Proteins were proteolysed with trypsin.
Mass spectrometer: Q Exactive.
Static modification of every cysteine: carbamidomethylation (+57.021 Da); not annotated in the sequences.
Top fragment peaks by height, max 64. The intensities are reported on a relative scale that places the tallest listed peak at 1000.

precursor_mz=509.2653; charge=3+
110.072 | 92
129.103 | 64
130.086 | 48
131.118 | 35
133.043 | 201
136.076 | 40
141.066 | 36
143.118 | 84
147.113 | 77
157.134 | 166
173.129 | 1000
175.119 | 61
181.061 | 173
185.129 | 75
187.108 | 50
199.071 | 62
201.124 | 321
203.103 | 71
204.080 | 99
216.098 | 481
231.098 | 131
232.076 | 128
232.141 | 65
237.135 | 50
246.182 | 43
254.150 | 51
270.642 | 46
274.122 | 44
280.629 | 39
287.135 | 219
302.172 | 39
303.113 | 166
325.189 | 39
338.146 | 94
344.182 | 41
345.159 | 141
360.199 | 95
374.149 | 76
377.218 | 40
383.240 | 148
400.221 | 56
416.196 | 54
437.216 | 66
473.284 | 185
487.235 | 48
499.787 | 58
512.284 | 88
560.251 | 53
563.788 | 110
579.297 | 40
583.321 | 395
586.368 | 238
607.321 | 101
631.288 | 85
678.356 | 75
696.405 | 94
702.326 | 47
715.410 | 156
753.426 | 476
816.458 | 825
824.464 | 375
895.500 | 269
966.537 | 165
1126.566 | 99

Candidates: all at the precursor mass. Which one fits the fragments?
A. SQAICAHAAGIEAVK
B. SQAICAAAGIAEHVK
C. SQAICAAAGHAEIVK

B fits best. Ion types: b and y; matched: 11 for A, 19 for B and 16 for C.

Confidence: 0.99
Marked peaks: y1 (147.113); y2 (246.182); y3 (383.240); y4 (512.284); y5 (583.321); y6 (696.405); y7 (753.426); y7++ (377.218); y8 (824.464); y9 (895.500); y10 (966.537); y11 (1126.566); y11++ (563.788); b2 (216.098); b3 (287.135); b4 (400.221); b5 (560.251); b6 (631.288); b7 (702.326); y1-H2O (129.103); y1-NH3 (130.086); b2-NH3 (199.071); CAA internal (303.113); AEH internal (338.146); AIC internal (345.159); CAAA internal (374.149); AICA internal (416.196); AEHV internal (437.216); immonium H (110.072); immonium C(cam) (133.043)
Likely co-fragmented peptide: TVTELLQGR (2+), giving y1 (175.119); b2 (201.124); y2 (232.141); b3 (302.172); y3 (360.199); y4 (473.284); y5 (586.368); y6 (715.410); y7 (816.458)